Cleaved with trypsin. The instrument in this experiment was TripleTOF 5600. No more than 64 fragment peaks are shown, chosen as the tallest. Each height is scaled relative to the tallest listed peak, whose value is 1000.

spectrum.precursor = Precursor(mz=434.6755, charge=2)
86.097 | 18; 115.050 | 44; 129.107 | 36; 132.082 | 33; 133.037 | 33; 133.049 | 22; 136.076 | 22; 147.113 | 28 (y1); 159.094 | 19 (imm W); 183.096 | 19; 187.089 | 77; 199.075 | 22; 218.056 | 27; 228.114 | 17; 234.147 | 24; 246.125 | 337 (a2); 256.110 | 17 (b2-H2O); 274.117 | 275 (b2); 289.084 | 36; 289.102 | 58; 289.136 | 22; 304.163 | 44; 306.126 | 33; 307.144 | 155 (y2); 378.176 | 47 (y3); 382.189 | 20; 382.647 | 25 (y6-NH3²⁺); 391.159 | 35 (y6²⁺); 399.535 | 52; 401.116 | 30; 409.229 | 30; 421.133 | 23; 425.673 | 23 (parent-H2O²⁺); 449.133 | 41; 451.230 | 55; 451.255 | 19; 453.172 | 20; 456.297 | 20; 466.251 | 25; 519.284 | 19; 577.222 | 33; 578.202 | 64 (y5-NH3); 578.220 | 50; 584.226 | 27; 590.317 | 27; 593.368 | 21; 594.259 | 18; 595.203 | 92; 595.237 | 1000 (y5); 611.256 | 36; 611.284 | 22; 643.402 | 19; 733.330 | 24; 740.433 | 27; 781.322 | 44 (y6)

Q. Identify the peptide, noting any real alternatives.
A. SWC[Carbamidomethyl]GAC[Carbamidomethyl]K
Probability correct: 0.95
Lower-ranked matches: none found

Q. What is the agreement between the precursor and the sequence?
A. A theoretical m/z of 434.6756 puts the error at -0.3 ppm.

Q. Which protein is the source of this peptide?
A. Thioredoxin domain-containing protein 12 (TXNDC12, O95881), residues 64 to 70.

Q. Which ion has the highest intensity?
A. m/z 595.237, ion y5, the last 5 residues (CGACK), charge 1+.

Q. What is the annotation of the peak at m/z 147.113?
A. Assignment for m/z 147.113: y1, i.e. the last residue (K), charge 1+.